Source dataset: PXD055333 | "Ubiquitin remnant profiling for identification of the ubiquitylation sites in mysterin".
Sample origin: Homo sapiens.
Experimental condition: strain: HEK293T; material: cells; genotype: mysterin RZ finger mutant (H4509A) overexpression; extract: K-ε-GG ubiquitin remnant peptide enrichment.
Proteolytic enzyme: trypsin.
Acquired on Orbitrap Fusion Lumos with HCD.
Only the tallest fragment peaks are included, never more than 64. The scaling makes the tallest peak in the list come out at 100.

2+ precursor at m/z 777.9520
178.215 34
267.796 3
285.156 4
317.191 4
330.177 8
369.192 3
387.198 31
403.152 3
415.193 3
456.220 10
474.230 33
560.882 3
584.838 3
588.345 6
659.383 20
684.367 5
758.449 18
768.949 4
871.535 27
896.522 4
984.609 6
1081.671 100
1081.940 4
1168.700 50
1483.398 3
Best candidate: SGK(gg)SPILVATAVAAR [0.99]
PTMs: a diglycine remnant of ubiquitin on K3
Precursor mass error: +0.3 ppm
Explained intensity: 85%
Bond coverage: 8 of 14
Precursor neutral mass: 1553.889 Da
Order not fixed by the main ion series: S1-K3, T10-V12, A13-R15
Matched peaks: y3 (317.19) | y6 (588.35) | y7 (659.38) | y8 (758.45) | y9 (871.54) | y10 (984.61) | y11 (1081.67) | y12 (1168.70) | b3 (387.20) | b4 (474.23) | b6 (684.37) | b8 (896.52) | b3-H2O (369.19) | b4-H2O (456.22) | precursor-H2O^2+ (768.95) | K(gg)S internal (330.18)